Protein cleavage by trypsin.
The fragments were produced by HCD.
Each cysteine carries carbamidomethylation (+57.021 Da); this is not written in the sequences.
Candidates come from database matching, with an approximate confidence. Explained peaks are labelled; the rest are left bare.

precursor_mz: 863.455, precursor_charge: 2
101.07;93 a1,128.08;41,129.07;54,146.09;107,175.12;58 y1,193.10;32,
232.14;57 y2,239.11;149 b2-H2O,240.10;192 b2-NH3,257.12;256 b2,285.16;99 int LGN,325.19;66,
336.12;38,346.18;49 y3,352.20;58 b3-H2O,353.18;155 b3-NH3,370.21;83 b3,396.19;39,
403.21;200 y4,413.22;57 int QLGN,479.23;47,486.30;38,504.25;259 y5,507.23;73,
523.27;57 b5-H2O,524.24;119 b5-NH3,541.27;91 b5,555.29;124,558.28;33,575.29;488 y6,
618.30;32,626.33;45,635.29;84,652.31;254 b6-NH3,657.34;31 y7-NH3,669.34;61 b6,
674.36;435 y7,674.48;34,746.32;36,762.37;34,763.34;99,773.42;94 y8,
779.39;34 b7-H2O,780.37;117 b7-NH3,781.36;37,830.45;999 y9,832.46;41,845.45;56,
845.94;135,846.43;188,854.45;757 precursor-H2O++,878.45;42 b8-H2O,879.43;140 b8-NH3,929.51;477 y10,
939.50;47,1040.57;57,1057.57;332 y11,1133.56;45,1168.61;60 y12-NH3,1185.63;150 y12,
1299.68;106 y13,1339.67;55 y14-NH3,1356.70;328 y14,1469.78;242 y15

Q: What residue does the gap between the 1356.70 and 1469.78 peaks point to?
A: They sit 113.08 apart, and that matches leucine or isoleucine (L/I) (residue mass 113.08).

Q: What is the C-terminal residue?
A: R, that is, arginine.

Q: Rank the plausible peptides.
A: QQLGNQQVGVVATGNGR (secure)

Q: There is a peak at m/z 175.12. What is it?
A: The ion y1 accounts for m/z 175.12: the last residue (R), charge 1+.